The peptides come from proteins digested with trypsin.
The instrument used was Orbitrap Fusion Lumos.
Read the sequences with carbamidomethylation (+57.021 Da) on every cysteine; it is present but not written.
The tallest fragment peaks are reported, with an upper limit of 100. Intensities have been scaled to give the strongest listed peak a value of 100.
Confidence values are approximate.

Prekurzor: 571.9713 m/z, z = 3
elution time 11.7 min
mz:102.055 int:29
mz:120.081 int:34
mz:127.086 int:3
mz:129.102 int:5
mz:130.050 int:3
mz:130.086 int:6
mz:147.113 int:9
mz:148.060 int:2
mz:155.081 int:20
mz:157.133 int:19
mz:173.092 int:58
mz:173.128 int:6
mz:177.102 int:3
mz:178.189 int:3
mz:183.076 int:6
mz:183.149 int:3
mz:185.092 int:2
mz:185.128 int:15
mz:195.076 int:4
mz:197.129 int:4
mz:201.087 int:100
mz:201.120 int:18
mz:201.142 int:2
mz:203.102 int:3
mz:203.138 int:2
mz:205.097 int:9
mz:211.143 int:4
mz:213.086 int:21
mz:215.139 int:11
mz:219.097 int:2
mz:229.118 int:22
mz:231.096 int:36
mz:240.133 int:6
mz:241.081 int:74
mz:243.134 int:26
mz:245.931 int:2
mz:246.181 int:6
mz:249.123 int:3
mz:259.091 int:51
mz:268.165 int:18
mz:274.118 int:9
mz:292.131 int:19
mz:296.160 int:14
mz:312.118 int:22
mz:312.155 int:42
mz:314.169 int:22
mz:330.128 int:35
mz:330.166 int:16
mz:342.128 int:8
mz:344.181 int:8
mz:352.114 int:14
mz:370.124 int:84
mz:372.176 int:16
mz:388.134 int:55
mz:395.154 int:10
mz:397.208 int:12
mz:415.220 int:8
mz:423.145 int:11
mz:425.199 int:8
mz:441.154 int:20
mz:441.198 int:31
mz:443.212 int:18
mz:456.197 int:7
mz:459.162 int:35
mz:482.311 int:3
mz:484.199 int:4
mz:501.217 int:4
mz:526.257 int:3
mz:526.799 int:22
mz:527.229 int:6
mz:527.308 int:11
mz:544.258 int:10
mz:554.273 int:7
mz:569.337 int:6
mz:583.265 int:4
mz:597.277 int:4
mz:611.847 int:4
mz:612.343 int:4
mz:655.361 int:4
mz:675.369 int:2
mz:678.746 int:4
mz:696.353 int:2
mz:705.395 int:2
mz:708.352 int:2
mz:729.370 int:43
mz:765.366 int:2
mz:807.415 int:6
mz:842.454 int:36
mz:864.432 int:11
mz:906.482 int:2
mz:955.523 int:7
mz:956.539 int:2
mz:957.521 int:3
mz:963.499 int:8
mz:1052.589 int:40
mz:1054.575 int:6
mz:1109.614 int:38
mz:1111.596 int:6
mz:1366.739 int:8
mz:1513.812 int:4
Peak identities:
m/z 147.11: y1 +K
m/z 246.18: y2 +V
m/z 173.13: y3 2+ +V
m/z 482.31: y4 +H
m/z 569.34: y5 +S
m/z 729.37: y6 +C
m/z 842.45: y7 +L
m/z 955.52: y8 +L
m/z 1052.59: y9 +P
m/z 526.80: y9 2+
m/z 1109.61: y10 +G
m/z 611.85: y11 2+ +L
m/z 655.36: y12 2+ +S
m/z 1366.74: y13 +G
m/z 1513.81: y14 +F
m/z 201.09: b2 +AE
m/z 129.10: y1-H2O
m/z 130.09: y1-NH3
m/z 675.37: y13-NH3 2+
m/z 183.08: b2-H2O
m/z 173.09: a2
m/z 268.17: internal LGP
m/z 274.12: internal FGS-H2O
m/z 292.13: internal FGS
m/z 484.20: internal CSHV
m/z 708.35: internal PLLCSH
m/z 102.06: imm E
m/z 120.08: imm F
m/z 612.34: y11 2+ iso1
Rank 1: AEFGSLGPLLCSHVVK [99%]
Formula: C77H124N20O22S
Calculated mass: 1712.8920 Da
Matched intensity: 35%
Bond coverage: 14 of 15
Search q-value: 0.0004